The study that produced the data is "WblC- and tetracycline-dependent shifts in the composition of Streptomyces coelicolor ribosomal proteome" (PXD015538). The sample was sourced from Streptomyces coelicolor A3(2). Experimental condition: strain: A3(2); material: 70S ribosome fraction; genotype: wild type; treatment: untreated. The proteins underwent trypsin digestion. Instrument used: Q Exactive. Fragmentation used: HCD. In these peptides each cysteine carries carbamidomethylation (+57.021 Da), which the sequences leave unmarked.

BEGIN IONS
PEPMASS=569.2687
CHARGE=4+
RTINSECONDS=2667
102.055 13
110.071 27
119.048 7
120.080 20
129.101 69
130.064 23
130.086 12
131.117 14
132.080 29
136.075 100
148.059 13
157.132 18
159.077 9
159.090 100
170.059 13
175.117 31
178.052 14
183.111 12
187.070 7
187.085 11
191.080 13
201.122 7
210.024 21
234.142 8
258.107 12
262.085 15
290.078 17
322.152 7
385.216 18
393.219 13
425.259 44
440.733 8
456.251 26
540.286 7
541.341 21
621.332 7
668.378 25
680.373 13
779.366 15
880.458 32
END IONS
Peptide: LQGVDAAYWCETPDKN[Deamidated]HLR - moderate, 80%
Matched peaks: 136.08 = Y immonium | 159.09 = W immonium | 425.26 = y3+ | 880.46 = y7+ | 175.12 = y1+ | 110.07 = H immonium | 668.38 = y5+ | 290.08 = int(CE) | 262.09 = int(CE-CO) | 102.06 = E immonium | 258.11 = int(DAA) | 159.08 = int(DA-CO) | 440.73 = y7++ | 187.07 = int(DA) | 540.29 = y4+